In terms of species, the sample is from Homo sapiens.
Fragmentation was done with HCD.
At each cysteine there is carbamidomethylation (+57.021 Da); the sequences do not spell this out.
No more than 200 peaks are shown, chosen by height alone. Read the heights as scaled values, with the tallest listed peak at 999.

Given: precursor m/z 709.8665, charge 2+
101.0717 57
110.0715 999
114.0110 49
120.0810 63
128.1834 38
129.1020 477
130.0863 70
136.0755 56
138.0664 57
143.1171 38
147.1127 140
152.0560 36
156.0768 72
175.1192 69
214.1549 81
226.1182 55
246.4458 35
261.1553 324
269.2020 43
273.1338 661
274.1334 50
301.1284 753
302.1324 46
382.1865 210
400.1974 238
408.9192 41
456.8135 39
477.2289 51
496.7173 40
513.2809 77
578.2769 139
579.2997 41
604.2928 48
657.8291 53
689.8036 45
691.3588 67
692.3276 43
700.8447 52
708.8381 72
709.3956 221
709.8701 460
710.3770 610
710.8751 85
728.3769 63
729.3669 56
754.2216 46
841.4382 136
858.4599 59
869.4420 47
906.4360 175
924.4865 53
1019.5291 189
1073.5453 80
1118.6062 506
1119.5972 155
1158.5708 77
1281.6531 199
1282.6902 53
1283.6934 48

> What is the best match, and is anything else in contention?
HYVLSQLTTDNK, confident, 99%

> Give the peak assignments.
immonium Q at 101.0717, immonium H at 110.0715, y1-H2O at 129.1020, y1-NH3 at 130.0863, immonium Y at 136.0755, y1 at 147.1127, y2 at 261.1553, a2 at 273.1338, b2 at 301.1284, b2+i at 302.1324, b3-H2O at 382.1865, b3 at 400.1974, y4 at 477.2289, b4 at 513.2809, y5 at 578.2769, y6 at 691.3588, p(2+) at 709.8701, p(2+)+i at 710.3770, p(2+)+2i at 710.8751, b6 at 728.3769, b8-H2O at 924.4865, y9 at 1019.5291, y10 at 1118.6062, b10 at 1158.5708, y11 at 1281.6531

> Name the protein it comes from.
Nuclear factor of activated T-cells 5 (NFAT5, O94916), residues 234 to 245.

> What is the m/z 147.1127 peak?
Ion y1 is the peak at m/z 147.1127: the last residue (K), charge 1+.

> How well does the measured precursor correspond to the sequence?
The calculated value is m/z 709.8673, and the resulting error is -1.2 ppm.

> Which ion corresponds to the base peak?
Ion: immonium H. m/z: 110.0715. Corresponds to the immonium ion of histidine.